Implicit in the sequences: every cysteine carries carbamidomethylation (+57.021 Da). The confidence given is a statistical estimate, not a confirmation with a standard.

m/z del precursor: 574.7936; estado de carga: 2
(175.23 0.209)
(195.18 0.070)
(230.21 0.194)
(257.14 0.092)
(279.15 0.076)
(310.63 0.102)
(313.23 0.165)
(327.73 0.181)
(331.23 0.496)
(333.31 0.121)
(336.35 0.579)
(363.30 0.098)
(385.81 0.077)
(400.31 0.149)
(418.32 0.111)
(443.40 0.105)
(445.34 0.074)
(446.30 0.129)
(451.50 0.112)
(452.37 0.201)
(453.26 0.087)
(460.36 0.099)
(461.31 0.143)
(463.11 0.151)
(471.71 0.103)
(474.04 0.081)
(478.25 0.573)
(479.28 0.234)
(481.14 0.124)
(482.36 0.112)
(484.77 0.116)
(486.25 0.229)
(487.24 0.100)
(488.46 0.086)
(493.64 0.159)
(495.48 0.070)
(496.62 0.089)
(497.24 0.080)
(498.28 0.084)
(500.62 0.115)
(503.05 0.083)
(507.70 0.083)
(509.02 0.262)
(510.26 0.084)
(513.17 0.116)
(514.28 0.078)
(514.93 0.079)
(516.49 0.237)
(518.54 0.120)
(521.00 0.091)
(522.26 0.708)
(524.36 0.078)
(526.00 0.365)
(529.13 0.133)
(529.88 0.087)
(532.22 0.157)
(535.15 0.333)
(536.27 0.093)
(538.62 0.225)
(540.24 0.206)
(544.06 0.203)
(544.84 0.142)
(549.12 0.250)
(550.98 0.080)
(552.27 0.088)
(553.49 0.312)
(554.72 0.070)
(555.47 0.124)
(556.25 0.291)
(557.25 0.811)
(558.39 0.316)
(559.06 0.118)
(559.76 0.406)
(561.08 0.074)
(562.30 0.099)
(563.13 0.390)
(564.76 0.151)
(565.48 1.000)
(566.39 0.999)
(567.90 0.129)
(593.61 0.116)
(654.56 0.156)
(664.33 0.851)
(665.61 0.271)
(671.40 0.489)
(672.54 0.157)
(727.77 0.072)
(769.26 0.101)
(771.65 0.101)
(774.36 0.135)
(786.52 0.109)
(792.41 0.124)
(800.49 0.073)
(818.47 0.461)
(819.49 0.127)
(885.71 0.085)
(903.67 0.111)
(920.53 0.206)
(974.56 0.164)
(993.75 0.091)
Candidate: YAKDNPERR
Conf.: very high
Chemical formula: C48H77N17O16; Bonds covered: 6 of 8; Protein: Heterogeneous nuclear ribonucleoprotein U-like protein 2 (Hnrnpul2, Q00PI9); Protein positions: 470-478; Stretches of unproven order: Y1-K3
Fragment assignments: [(175.23, "y1+"), (279.15, "y4++"), (313.23, "y2-H2O+"), (331.23, "y2+"), (336.35, "y5++"), (363.30, "b3+"), (460.36, "y3+"), (461.31, "b4-NH3+"), (478.25, "b4+"), (479.28, "b4+ isotope"), (557.25, "y4+"), (558.39, "y4+ isotope"), (565.48, "prec-H2O++"), (671.40, "y5+"), (672.54, "y5+ isotope"), (786.52, "y6+"), (800.49, "b7-H2O+"), (818.47, "b7+"), (819.49, "b7+ isotope"), (974.56, "b8+")]

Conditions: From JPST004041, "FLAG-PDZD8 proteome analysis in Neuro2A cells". Organism of origin: Mus musculus. Anti-FLAG immunopurification from whole cell extracts, SDS-PAGE with silver staining, shotgun LC-MS/MS on an LTQ Orbitrap. Recorded for this sample: strain: Neuro2A; material: cells; extract: anti-FLAG immunoprecipitate, SDS-PAGE. Enzymatic digestion was performed using trypsin. MS used: LTQ Orbitrap. MS2 resolution: low (0.5 m/z tolerance).